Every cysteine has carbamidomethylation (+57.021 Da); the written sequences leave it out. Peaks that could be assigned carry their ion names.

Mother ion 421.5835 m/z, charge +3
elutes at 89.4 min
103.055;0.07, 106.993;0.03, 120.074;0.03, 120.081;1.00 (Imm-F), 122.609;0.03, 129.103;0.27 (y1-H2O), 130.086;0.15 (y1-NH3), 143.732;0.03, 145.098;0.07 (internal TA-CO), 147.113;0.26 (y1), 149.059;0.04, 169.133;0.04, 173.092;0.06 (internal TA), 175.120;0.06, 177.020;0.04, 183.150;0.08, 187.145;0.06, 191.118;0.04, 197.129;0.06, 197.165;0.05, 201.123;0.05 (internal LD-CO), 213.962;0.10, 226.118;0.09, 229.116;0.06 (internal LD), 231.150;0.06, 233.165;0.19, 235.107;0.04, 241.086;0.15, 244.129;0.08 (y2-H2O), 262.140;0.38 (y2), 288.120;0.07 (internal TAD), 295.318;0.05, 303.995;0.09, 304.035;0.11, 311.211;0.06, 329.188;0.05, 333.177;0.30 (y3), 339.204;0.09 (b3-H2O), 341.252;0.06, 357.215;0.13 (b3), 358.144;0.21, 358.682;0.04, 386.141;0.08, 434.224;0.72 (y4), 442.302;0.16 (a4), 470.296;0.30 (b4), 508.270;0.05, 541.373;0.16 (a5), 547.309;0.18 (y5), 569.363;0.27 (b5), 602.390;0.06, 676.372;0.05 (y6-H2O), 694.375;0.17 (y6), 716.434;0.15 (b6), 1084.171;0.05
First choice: KLDIVFITADK
Assignment confidence: very strong, 99%
Modified residues: none | Matched intensity: 70% | Bond coverage: 8 of 10 | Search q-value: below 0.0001 | Taxon: Helicobacter cinaedi | Neutral mass: 1261.729 Da

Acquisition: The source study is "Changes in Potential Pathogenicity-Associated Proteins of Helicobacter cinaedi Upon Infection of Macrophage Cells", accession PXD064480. Derived from Helicobacter cinaedi CCUG 18818 = ATCC BAA-847. Peptides were generated by digestion with trypsin. The measurements were made on Q Exactive HF.